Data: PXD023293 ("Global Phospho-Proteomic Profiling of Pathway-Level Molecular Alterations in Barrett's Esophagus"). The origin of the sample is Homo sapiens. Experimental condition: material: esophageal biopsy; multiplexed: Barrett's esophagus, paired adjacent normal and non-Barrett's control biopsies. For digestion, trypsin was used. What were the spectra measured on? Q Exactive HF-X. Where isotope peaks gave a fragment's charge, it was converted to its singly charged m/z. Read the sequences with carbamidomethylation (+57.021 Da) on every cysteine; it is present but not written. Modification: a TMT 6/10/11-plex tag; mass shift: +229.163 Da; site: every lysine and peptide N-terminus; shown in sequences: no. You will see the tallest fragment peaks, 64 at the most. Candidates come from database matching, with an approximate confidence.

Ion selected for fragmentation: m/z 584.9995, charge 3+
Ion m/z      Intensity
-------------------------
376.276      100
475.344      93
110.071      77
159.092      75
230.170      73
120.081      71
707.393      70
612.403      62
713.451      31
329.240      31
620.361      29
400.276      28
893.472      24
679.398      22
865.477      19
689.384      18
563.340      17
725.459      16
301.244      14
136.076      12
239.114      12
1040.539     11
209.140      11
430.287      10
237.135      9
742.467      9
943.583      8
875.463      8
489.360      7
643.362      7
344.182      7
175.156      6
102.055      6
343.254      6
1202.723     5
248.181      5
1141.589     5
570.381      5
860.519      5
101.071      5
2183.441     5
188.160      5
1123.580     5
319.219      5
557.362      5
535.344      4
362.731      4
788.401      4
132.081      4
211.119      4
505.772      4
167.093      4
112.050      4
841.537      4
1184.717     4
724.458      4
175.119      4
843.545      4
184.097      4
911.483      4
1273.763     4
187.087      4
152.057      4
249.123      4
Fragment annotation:
mz,ion
110.07,H immonium
120.08,F immonium
136.08,Y immonium
159.09,W immonium
209.14,internal-HV-CO
211.12,internal-TH-CO
230.17,whole tag
237.14,internal-HV
239.11,internal-TH
249.12,internal-FT
301.24,a1
329.24,b1
376.28,y1
400.28,b2
475.34,y2
535.34,a3
563.34,b3
612.40,y3
620.36,b4
679.40,a5
689.38,b5-H2O
707.39,b5
713.45,y4
860.52,y5
865.48,a6
875.46,b6-H2O
893.47,b6
1040.54,b7
1123.58,b8-H2O
1141.59,b8
Ranked matches: {"VAYGSWFTHVK": "99%"}
Mass error: +0.1 ppm; Intensity explained: 84%; Residues the ladder does not order: none